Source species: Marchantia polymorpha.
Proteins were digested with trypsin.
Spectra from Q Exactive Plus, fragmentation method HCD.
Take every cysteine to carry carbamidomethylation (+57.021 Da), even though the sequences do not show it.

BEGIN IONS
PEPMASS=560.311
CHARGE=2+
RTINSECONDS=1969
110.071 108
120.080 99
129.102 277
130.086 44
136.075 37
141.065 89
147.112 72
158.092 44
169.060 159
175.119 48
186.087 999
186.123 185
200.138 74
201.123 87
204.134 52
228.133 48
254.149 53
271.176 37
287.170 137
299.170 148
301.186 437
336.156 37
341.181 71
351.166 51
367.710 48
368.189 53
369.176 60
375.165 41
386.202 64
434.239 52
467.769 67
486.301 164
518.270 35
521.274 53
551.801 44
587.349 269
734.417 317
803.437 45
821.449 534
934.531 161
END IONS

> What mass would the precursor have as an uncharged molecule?
1118.607 Da, i.e. (m/z − 1.00728) × 2.

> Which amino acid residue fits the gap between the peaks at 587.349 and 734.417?
The match is phenylalanine (F): gap 147.068, residue mass 147.068.

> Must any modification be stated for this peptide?
Negative.

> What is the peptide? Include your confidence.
{"ANLSFTGKPGK": "almost certain"}

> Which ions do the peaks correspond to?
186.087 [b2] | 821.449 [y8] | 301.186 [y3] | 734.417 [y7] | 129.102 [y1-18] | 587.349 [y6] | 186.123 [y2-18] | 486.301 [y5] | 934.531 [y9] | 169.060 [b2-17] | 299.170 [b3] | 287.170 [int(TGK)] | 120.080 [imm F] | 201.123 [int(LS)] | 200.138 [int(NL-28)] | 147.112 [y1] | 467.769 [y9^2] | 386.202 [b4] | 369.176 [b4-17] | 368.189 [b4-18] | 204.134 [y2] | 434.239 [int(FTGK)] | 367.710 [y7^2] | 228.133 [int(NL)] | 803.437 [y8-18] | 158.092 [a2] | 551.801 [parent-17^2] | 130.086 [y1-17] | 336.156 [int(SFT)] | 271.176 [a3]